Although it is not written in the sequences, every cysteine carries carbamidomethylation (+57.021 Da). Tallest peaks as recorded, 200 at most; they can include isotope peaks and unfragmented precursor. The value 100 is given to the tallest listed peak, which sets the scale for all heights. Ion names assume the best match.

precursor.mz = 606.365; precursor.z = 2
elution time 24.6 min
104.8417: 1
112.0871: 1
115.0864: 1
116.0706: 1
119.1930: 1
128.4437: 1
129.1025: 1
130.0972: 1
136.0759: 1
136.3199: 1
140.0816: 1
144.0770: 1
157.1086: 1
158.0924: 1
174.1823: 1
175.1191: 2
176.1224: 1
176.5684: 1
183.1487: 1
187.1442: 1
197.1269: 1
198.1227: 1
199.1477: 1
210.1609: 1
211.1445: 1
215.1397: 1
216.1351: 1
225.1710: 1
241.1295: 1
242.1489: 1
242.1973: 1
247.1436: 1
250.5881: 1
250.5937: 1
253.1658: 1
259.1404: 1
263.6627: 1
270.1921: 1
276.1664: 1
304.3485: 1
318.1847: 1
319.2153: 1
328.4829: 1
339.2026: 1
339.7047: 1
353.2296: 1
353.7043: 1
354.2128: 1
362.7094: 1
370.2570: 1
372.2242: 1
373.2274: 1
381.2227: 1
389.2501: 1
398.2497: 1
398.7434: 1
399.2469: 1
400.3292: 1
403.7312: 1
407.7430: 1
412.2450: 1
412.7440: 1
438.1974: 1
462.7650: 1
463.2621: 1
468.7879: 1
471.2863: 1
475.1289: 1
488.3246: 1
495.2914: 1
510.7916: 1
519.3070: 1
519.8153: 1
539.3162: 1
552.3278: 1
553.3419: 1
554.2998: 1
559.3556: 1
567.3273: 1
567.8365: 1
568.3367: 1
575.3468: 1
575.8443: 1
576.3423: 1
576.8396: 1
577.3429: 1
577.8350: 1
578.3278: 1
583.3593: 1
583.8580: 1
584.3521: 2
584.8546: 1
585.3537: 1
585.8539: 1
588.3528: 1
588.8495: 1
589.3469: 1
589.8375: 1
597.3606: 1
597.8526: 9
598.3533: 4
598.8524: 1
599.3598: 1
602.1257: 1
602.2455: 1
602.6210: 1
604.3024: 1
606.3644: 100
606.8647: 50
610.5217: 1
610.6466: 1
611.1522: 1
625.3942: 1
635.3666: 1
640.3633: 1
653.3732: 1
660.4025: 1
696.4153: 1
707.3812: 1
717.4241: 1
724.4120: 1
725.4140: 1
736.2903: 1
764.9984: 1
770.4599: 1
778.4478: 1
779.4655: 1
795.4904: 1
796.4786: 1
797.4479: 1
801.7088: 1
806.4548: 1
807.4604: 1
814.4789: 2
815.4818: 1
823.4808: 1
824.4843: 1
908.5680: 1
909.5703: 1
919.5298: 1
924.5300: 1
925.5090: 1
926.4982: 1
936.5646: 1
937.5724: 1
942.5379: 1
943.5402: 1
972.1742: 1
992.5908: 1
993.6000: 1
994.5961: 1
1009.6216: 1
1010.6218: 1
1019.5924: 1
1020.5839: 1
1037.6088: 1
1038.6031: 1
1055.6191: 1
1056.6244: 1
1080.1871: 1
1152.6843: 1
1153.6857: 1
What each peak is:
175.1191 → y1 +R
276.1664 → y2 +T
389.2501 → y3 +L
488.3246 → y4 +V
559.3556 → y5 +A
660.4025 → y6 +T
717.4241 → y7 +G
814.4789 → y8 +P
407.7430 → y8++
942.5379 → y9 +Q
1055.6191 → y10 +L
270.1921 → b2 +RL
398.2497 → b3 +Q
552.3278 → b5 +PG
653.3732 → b6 +T
724.4120 → b7 +A
362.7094 → b7++
823.4808 → b8 +V
412.2450 → b8++
936.5646 → b9 +L
468.7879 → b9++
1037.6088 → b10 +T
519.3070 → b10++
157.1086 → y1-H2O
158.0924 → y1-NH3
259.1404 → y2-NH3
372.2242 → y3-NH3
471.2863 → y4-NH3
797.4479 → y8-NH3
398.7434 → y8-H2O++
924.5300 → y9-H2O
925.5090 → y9-NH3
462.7650 → y9-H2O++
253.1658 → b2-NH3
381.2227 → b3-NH3
635.3666 → b6-H2O
318.1847 → b6-H2O++
707.3812 → b7-NH3
353.7043 → b7-H2O++
806.4548 → b8-NH3
403.7312 → b8-NH3++
919.5298 → b9-NH3
1019.5924 → b10-H2O
510.7916 → b10-NH3++
242.1973 → a2
370.2570 → a3
696.4153 → a7
908.5680 → a9
1009.6216 → a10
597.3606 → p-H2O++
597.8526 → p-NH3++
606.3644 → p++
187.1442 → int(LT-CO)
197.1269 → int(LT-H2O)
215.1397 → int(LT)
242.1489 → int(LQ)
339.2026 → int(LQP)
539.3162 → int(PGTAVL)
112.0871 → immonium R-NH3
176.1224 → y1 13C
373.2274 → y3-NH3 13C
412.7440 → b8++ 13C
463.2621 → y9-H2O++ 13C
598.3533 → p-NH3++ 13C
598.8524 → p-NH3++ 13C2
599.3598 → p-NH3++ 13C3
606.8647 → p++ 13C
725.4140 → b7 13C
807.4604 → b8-NH3 13C
815.4818 → y8 13C
824.4843 → b8 13C
909.5703 → a9 13C
937.5724 → b9 13C
943.5402 → y9 13C
1010.6218 → a10 13C
1038.6031 → b10 13C
1056.6244 → y10 13C
Leading candidate: RLQPGTAVLTR (prob. 99%)
Chemical formula: C52H94N18O15 | Calculated monoisotopic mass: 1210.7146 Da | Explained intensity: 95% | Measured neutral mass: 1210.715 Da

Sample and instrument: Note that fragmentation was by HCD. No biological sample was used; the peptides were synthesised.